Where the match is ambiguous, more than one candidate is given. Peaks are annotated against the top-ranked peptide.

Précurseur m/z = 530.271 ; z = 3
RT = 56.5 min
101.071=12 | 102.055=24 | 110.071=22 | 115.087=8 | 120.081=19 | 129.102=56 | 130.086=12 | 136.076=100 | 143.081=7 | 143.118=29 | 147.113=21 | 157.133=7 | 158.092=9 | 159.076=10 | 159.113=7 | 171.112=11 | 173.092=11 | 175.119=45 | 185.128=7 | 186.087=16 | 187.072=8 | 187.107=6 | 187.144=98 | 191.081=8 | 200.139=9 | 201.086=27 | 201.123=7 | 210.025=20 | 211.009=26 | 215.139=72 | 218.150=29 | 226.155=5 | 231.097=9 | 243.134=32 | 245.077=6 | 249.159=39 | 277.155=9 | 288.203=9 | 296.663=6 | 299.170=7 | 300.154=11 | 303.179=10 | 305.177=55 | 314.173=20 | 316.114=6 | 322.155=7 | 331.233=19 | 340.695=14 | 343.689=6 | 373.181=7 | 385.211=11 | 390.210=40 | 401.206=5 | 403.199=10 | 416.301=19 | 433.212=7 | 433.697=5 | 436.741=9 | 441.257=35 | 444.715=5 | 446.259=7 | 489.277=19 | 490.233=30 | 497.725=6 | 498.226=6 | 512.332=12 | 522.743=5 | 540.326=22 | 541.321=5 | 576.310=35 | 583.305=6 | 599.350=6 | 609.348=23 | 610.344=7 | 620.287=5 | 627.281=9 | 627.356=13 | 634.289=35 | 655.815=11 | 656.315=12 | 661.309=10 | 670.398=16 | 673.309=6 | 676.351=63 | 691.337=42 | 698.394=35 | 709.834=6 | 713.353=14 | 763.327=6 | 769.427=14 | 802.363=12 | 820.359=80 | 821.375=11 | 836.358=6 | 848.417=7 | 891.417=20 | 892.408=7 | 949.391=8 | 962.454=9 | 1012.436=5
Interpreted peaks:
101.07 Q immonium
102.06 E immonium
120.08 b2-NH3^2+
158.09 y1-NH3
175.12 y1
303.18 y2
305.18 b6-H2O^2+
316.11 internal AED
340.70 b7-H2O^2+
373.18 y3-NH3
390.21 y3
441.26 b4
489.28 y4
512.33 a5
540.33 b5
576.31 y5
609.35 b6-H2O
627.36 b6
670.40 a7
691.34 y6
698.39 b7
769.43 b8
802.36 y7-H2O
891.42 y8
962.45 y9
Best hit: RVANVSAAEDSVSQR
Probability: 99%
Molecular formula: C63H109N23O25 | Share of listed intensity explained: 30% | Bonds covered: 11 of 14 | Source protein: Probable ATP-dependent RNA helicase DDX56 (DDX56, Q9NY93) | Species: Homo sapiens | Order taken from the database: R1-N4

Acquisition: The sample comes from Homo sapiens. The sample: strain: primary erythroid progenitor (CFU-E) cells; material: whole cell lysate; clinical group: healthy donor; treatment: unstimulated, growth factor deprived; method: label-free LC-MS/MS, Q Exactive. Fragmentation: HCD.